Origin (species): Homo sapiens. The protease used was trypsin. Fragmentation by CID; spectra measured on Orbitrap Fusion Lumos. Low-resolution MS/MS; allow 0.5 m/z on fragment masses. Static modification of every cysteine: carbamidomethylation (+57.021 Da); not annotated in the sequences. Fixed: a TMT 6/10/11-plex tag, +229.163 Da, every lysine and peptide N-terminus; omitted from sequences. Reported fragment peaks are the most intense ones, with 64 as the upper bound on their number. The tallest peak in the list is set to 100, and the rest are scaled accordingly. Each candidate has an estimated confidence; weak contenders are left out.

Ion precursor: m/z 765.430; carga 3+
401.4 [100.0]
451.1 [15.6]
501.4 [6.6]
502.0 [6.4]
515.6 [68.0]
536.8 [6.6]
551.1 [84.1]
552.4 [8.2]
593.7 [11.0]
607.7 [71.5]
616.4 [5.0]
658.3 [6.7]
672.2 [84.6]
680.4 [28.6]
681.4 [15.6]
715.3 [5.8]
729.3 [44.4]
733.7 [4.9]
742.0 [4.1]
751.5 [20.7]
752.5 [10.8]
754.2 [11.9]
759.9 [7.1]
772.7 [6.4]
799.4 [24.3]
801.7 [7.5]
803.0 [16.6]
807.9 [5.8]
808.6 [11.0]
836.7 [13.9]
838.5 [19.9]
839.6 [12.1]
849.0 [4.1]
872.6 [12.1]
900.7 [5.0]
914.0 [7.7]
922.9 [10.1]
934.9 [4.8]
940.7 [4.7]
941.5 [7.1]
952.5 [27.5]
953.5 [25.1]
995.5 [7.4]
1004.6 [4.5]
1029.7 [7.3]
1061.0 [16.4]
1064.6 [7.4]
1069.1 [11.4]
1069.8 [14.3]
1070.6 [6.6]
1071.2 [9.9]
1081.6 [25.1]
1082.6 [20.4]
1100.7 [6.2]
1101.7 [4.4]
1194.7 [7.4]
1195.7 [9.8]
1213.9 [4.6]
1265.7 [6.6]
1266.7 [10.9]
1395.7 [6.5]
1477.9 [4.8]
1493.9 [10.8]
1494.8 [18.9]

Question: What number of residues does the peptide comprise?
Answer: 17 residues long.

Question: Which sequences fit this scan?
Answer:
  KVDVEALENSAGATYIR	near certain

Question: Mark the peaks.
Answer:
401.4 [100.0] b3++
451.1 [15.6] b4++
501.4 [6.6] unassigned
502.0 [6.4] unassigned
515.6 [68.0] b5++
536.8 [6.6] unassigned
551.1 [84.1] b6++
552.4 [8.2] y4
593.7 [11.0] unassigned
607.7 [71.5] b7++
616.4 [5.0] unassigned
658.3 [6.7] unassigned
672.2 [84.6] b8++
680.4 [28.6] y6
681.4 [15.6] y6 isotope
715.3 [5.8] unassigned
729.3 [44.4] b9++
733.7 [4.9] unassigned
742.0 [4.1] unassigned
751.5 [20.7] y7
752.5 [10.8] y7 isotope
754.2 [11.9] unassigned
759.9 [7.1] unassigned
772.7 [6.4] b10++
799.4 [24.3] unassigned
801.7 [7.5] b3
803.0 [16.6] unassigned
807.9 [5.8] b11++
808.6 [11.0] unassigned
836.7 [13.9] b12++
838.5 [19.9] y8
839.6 [12.1] y8 isotope
849.0 [4.1] unassigned
872.6 [12.1] unassigned
900.7 [5.0] b4
914.0 [7.7] unassigned
922.9 [10.1] b14++
934.9 [4.8] unassigned
940.7 [4.7] unassigned
941.5 [7.1] unassigned
952.5 [27.5] y9
953.5 [25.1] unassigned
995.5 [7.4] unassigned
1004.6 [4.5] unassigned
1029.7 [7.3] b5
1061.0 [16.4] b16++
1064.6 [7.4] y10-NH3
1069.1 [11.4] unassigned
1069.8 [14.3] unassigned
1070.6 [6.6] unassigned
1071.2 [9.9] unassigned
1081.6 [25.1] y10
1082.6 [20.4] y10 isotope
1100.7 [6.2] b6
1101.7 [4.4] b6 isotope
1194.7 [7.4] y11
1195.7 [9.8] unassigned
1213.9 [4.6] b7
1265.7 [6.6] y12
1266.7 [10.9] unassigned
1395.7 [6.5] unassigned
1477.9 [4.8] unassigned
1493.9 [10.8] y14
1494.8 [18.9] unassigned